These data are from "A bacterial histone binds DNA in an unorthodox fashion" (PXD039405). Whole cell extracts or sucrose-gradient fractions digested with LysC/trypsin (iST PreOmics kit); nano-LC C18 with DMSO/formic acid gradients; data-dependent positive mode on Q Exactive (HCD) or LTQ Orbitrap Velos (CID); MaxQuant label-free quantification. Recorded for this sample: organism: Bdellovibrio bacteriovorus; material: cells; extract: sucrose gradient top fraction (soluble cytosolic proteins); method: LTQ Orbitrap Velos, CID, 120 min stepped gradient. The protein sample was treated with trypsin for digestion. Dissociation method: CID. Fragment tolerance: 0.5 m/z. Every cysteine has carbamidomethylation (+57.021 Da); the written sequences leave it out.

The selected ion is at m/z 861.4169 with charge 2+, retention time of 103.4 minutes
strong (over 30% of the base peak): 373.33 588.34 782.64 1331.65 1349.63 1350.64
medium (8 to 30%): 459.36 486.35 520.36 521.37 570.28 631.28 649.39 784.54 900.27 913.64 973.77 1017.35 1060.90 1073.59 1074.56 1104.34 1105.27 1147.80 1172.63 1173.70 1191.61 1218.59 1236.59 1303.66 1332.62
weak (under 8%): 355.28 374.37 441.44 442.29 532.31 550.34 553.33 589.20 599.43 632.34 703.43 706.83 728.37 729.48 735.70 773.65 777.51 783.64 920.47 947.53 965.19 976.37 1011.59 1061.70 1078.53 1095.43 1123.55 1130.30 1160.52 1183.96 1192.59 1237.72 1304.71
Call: GTPYMVCEGQIIPEK
Probability: 0.99
Alternative assignments: none close
Modifications: only the fixed ones | Formula: C75H120N18O24S2 | Calculated mass: 1720.8164 Da | Bond coverage: 9 of 14 | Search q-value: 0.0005 | Protein: ATP-dependent protease La domain protein (lon, Q6ML08) | Location: 104-118 | Taxon: Bdellovibrio bacteriovorus | Neutral mass: 1720.819 Da | Residues the ladder does not order: G1-T2, P3-Y4, G9-Q10, P13-K15
Peak assignments: y13^2+ = 782.64, b12 = 1349.63, y3 = 373.33, b12-H2O = 1331.65, b12 iso1 = 1350.64, y9 = 1073.59, y10 = 1172.63, b11 = 1236.59, b6-H2O = 631.28, y4 = 486.35, y7 = 784.54, y8 = 913.64, y10 iso1 = 1173.70, b11-H2O = 1218.59, y11 = 1303.66, y9 iso1 = 1074.56, b6 = 649.39, b8-H2O = 920.47, y3 iso1 = 374.37, b11 iso1 = 1237.72, b10 = 1123.55, b5 = 550.34, y11 iso1 = 1304.71, y5 = 599.43, b5-H2O = 532.31, y3-H2O = 355.28